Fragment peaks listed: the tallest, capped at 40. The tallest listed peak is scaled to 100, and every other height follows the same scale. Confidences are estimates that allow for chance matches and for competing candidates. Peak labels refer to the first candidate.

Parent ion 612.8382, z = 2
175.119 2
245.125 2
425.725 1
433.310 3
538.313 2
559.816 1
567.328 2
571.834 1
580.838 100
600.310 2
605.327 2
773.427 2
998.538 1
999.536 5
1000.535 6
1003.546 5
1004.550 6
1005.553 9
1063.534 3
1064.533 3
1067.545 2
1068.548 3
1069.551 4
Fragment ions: 175.119: y_1, 773.427: y_7, 245.125: y_2-NH3, 580.838: prec-CH4SO++
Interpretation: [TMTpro]-M[Oxidation]VQNGLSR, 0.75; alternatively something else, 0.25
Observed mass: 1223.662 Da

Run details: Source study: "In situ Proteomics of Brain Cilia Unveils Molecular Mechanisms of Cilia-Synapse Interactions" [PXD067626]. Sample from Mus musculus. Conditions of this sample: extract: streptavidin-enriched biotinylated proteins; fraction: fraction 6. The peptides come from proteins digested with trypsin. Dissociation method: HCD.